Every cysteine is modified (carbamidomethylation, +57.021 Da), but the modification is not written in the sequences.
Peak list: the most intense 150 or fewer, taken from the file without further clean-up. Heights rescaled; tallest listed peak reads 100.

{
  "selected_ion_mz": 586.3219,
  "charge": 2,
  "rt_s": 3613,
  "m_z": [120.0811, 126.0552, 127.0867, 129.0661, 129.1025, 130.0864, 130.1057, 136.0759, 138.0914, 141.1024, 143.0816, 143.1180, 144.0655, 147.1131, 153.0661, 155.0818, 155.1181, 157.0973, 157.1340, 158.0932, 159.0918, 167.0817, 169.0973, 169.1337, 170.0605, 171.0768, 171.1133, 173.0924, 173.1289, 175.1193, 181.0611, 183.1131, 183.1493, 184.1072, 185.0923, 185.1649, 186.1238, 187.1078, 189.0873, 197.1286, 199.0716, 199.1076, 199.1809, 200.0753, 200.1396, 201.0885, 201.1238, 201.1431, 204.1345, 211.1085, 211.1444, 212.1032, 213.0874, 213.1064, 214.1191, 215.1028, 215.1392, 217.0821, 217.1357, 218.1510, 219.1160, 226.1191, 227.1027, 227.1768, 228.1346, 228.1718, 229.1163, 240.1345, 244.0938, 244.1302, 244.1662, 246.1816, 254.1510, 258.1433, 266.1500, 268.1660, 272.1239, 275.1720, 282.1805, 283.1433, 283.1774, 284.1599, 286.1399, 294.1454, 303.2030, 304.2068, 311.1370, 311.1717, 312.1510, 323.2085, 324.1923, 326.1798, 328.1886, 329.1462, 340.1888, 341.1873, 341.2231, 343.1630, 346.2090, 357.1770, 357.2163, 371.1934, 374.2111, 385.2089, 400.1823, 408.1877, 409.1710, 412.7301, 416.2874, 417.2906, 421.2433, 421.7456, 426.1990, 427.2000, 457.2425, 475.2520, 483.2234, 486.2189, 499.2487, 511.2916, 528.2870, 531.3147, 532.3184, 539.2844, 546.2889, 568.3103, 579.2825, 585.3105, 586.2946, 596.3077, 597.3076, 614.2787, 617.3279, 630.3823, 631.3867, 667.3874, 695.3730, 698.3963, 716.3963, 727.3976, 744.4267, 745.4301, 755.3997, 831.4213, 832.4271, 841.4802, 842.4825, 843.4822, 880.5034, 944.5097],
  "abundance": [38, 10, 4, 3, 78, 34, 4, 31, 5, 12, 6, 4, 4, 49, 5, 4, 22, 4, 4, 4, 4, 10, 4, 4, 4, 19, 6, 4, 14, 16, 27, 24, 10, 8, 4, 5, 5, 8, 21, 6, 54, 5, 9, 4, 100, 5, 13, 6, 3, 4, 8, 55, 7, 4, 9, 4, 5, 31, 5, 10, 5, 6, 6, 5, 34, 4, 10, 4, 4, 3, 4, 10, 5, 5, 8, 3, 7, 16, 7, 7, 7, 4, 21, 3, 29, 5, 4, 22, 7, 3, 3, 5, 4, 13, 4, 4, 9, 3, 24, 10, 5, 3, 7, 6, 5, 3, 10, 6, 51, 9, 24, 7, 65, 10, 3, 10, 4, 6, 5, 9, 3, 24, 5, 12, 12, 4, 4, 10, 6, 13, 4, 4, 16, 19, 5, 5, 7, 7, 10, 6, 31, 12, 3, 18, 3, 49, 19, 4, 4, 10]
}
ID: NLIDVAAEAGAK
Certainty: confident
Modifications: none; Elemental formula: C50H86N14O18; Calculated mass: 1170.6245 Da; Intensity explained: 30%; Cleavages seen: 10 of 11; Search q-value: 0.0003; Protein match: NeuB family protein (TDE_0960, Q73P39); Position in protein: 39-50; Taxon: Treponema denticola; Measured neutral mass: 1170.629 Da; Order not shown by the fragments: N1-L2
Assignments: a2 at 200.14, y1-H2O at 129.10, y1 at 147.11, y1-NH3 at 130.09, b2 at 228.13, y4 at 346.21, internal-DVA at 286.14, y9 at 831.42, y7 at 617.33, y3 at 275.17, y2-NH3 at 201.12, internal-AEAG at 329.15, y6 at 546.29, y10 at 944.51, y2 at 218.15, y5 at 475.25, internal-DVAA at 357.18, y8 at 716.40, b3 at 341.22, internal-AAE at 272.12, a2 isotope at 201.14, y3-NH3 at 258.14, y1-H2O isotope at 130.11, internal-IDV at 328.19, b2-NH3 at 211.11, b3-H2O at 323.21, internal-VAAE at 371.19, y9 isotope at 832.43, internal-AAEA at 343.16, b3-NH3 at 324.19, y5-H2O at 457.24

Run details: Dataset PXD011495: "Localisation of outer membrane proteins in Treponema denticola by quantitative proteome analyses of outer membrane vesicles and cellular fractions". Sample from Treponema denticola ATCC 35405. Conditions of this sample: strain: ATCC 35405. Protease for the digest: trypsin. These are HCD spectra acquired on Q Exactive.